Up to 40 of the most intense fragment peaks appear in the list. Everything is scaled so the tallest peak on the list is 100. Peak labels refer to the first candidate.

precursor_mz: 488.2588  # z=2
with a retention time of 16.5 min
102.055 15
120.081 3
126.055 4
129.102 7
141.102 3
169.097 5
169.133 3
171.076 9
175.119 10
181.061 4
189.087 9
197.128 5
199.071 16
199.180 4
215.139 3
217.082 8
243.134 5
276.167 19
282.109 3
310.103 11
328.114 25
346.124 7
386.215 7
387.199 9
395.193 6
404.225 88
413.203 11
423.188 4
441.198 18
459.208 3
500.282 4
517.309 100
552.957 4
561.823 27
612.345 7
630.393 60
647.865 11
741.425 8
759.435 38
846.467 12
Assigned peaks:
175.119	y1 +R
276.167	y2 +T
404.225	y3 +Q
517.309	y4 +I
630.393	y5 +L
759.435	y6 +E
846.467	y7 +S
217.082	b2 +ES
346.124	b3 +E
459.208	b4 +L
386.215	y3-H2O
387.199	y3-NH3
500.282	y4-NH3
741.425	y6-H2O
199.071	b2-H2O
328.114	b3-H2O
441.198	b4-H2O
102.055	a1
189.087	a2
215.139	EL-CO internal
243.134	EL internal
Interpretation: ESELIQTR
Posterior probability: 99%
Monoisotopic mass: 974.5033 Da
Mass error: -0.2 ppm
Intensity explained: 78%
Bonds covered: 7 of 7
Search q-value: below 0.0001

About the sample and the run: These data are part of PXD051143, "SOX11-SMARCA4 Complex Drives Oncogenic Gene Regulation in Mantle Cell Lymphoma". This sample is of Homo sapiens origin. The sample: strain: JVM2; material: nuclear protein extract; genotype: BioID2 only (control); treatment: doxycycline 0.1 ug/mL and biotin 50 uM; time: 24 h; extract: streptavidin pull-down of biotinylated proteins. The protein sample was treated with trypsin for digestion. The spectra come from Orbitrap Fusion Lumos, and fragmentation was by HCD.